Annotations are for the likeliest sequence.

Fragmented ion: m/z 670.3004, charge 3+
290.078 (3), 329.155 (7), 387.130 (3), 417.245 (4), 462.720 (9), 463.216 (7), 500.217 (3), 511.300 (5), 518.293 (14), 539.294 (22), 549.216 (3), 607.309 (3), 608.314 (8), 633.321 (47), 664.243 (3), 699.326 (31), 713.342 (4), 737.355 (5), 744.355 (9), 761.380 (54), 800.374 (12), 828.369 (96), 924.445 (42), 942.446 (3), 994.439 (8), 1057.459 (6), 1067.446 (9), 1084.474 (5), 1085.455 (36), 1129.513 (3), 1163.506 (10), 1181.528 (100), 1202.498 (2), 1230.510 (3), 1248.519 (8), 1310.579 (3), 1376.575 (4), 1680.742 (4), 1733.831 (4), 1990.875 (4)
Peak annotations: 417.245 is y3 +LER; 518.293 is y4 +T; 633.321 is y5 +D; 761.380 is y6 +Q; 924.445 is y7 +Y; 462.720 is y7²⁺; 1084.474 is y8 +C[Carbamidomethyl]; 1181.528 is y9 +P; 1310.579 is y10 +E; 1680.742 is y13 +PLC[Carbamidomethyl]; 329.155 is b3 +DGR; 539.294 is b5 +PL; 699.326 is b6 +C[Carbamidomethyl]; 828.369 is b7 +E; 463.216 is b8²⁺ +P; 1085.455 is b9 +C[Carbamidomethyl]; 1248.519 is b10 +Y; 1376.575 is b11 +Q; 744.355 is y6-NH3; 1163.506 is y9-H2O; 1067.446 is b9-H2O; 1230.510 is b10-H2O; 511.300 is a5; 800.374 is a7; 1057.459 is a9; 500.217 is PLC[Carbamidomethyl]E internal; 549.216 is PC[Carbamidomethyl]YQ internal; 664.243 is PC[Carbamidomethyl]YQD internal
Peptide candidates:
- DGRPLC[Carbamidomethyl]EPC[Carbamidomethyl]YQDTLER - almost certain, 99%
Molecular formula: C82H129N25O30S2
Calculated monoisotopic mass: 2007.8779 Da
Mass error: +0.8 ppm
Matched intensity: 92%
Cleavages seen: 10 of 15
Protein: Filamin-binding LIM protein 1 (FBLIM1, Q8WUP2)
Location: 227-242
Measured neutral mass: 2007.879 Da
Residues whose order the peaks leave open: D1-R3, P4-L5, L14-R16

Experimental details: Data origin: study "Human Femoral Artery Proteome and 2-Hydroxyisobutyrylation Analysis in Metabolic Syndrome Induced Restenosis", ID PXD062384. The specimen is from Homo sapiens. Cleavage enzyme: trypsin. The spectra were recorded on timsTOF Pro. Charge deconvolution was applied to those fragments whose charge was readable.